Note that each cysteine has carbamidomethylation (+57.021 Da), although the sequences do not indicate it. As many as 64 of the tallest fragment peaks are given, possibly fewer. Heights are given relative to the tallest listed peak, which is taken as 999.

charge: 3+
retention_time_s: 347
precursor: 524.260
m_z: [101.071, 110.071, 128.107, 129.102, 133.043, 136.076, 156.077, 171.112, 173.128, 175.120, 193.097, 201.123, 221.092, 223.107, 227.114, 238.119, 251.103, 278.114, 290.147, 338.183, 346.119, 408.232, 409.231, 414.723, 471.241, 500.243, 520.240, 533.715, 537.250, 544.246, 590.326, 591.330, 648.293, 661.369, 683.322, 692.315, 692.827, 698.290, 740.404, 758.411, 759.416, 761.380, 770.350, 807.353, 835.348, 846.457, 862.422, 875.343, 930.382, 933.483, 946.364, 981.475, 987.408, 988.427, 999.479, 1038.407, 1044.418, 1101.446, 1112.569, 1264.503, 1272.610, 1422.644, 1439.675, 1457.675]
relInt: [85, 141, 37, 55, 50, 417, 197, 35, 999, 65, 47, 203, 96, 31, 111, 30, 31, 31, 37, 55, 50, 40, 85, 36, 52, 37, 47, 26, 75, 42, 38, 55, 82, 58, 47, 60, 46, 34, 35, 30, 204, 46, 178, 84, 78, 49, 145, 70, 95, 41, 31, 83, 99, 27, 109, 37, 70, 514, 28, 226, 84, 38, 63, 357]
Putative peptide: LGQCLHTIQTEDR - 99%
Mods: only the fixed ones
Formula: C64H107N21O23S
Monoisotopic mass: 1569.7569 Da
Bonds covered: 11 of 12
Peak labels: {"101.07": "immonium Q", "110.07": "immonium H", "133.04": "immonium C(cam)", "171.11": "b2+", "175.12": "y1+", "290.15": "y2+", "346.12": "int. GQC", "500.24": "y8++", "520.24": "y4+", "648.29": "y5+", "692.32": "b6-NH3+", "761.38": "y6+", "862.42": "y7+", "981.48": "y8-H2O+", "999.48": "y8+", "1112.57": "y9+", "1272.61": "y10+", "1439.68": "y12-H2O+", "1457.68": "y12+"}

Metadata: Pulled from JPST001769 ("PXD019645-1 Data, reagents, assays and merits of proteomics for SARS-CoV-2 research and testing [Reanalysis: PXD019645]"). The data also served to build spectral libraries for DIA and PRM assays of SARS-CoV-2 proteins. Protease: trypsin. Tandem mass spectra were obtained on Orbitrap Fusion Lumos.